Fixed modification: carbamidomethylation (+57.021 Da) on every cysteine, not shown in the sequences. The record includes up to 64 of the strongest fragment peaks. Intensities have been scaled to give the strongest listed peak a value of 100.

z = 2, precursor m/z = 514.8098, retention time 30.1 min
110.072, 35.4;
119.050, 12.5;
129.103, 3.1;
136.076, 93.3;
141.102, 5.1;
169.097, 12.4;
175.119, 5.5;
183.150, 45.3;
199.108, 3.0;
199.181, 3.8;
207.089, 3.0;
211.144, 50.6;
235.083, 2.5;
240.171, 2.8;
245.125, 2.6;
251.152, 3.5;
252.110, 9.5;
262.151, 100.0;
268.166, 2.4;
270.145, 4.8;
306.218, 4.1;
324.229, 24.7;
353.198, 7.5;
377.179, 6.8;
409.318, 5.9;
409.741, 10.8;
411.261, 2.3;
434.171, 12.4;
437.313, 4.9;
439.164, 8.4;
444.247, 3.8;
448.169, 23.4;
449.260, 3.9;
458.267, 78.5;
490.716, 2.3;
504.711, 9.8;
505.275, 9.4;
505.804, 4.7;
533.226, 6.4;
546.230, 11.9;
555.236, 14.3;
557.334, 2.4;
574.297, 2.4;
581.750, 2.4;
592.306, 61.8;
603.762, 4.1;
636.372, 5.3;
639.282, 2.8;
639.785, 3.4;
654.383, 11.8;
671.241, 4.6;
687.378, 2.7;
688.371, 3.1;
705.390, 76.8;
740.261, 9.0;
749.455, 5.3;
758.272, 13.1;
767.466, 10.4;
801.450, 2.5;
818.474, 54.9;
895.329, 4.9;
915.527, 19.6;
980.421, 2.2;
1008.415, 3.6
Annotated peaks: 262.151 y2, 458.267 y8++, 705.390 y6, 592.306 y5, 818.474 y7, 211.144 b2, 183.150 a2, 324.229 b3, 915.527 y8, 654.383 internal PLLSKD, 409.741 y7++, 767.466 b7, 505.275 y4, 353.198 y6++, 377.179 y3, 409.318 a4, 175.119 y1, 749.455 b7-H2O, 437.313 b4, 505.804 prec-H2O++, 306.218 b3-H2O, 449.260 y8-H2O++, 444.247 internal LSKD, 687.378 y6-H2O, 245.125 y2-NH3, 801.450 y7-NH3, 574.297 y5-H2O, 411.261 internal PLLS
Rank 1: LPLLSKDSR
Probability correct: 0.99
Elemental formula: C45H81N13O14
Monoisotopic mass: 1027.6026 Da
Error: +2.4 ppm
Cleavages seen: 8 of 8
Observed mass: 1027.605 Da
Stretches of unproven order: none

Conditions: The origin of the sample is Homo sapiens. The enzyme used for digestion was trypsin. Method used for fragmentation: HCD.